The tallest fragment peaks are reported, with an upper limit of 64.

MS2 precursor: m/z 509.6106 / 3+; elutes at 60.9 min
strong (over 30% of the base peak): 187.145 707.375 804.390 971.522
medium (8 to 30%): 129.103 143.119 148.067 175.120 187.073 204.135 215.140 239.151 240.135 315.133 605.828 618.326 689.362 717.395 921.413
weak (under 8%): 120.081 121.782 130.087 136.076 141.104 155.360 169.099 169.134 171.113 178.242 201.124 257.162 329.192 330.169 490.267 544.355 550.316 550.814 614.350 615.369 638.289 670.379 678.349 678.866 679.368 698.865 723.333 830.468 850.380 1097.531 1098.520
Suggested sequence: IGEQKPNSELNLGK - almost certain, 99%
Modified residues: none
Molecular formula: C65H111N19O23
Monoisotopic mass: 1525.8100 Da
Precursor mass error: -0.0 ppm
Explained intensity: 35%
Cleavages seen: 7 of 13
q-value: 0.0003
Protein match: Protein pat-12 (pat-12, Q95QA6)
Protein positions: 54-67
Measured neutral mass: 1525.810 Da
Order not fixed by the main ion series: P6-E9, L10-L12, G13-K14
Ion assignments: 204.135: y2, 544.355: y5, 971.522: y9, 550.316: y10^2, 614.350: y11^2, 678.866: y12^2, 707.375: y13^2, 171.113: b2, 129.103: y1-18, 130.087: y1-17, 605.828: y11-17^2, 698.865: y13-17^2, 143.119: a2, 315.133: internal-GEQ, 330.169: internal-SEL, 550.814: y10^2+i, 679.368: y12^2+i

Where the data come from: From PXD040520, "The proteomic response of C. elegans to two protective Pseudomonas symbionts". Sampled organism(s): Caenorhabditis elegans. Conditions of this sample: material: whole body; genotype: wild type; treatment: Pseudomonas lurida MYb11; time: 12 h post L4 (young adult); medium: peptone-free medium plates. The peptides result from digestion with trypsin. For these measurements the instrument was Orbitrap Fusion Lumos and fragmentation was done by HCD.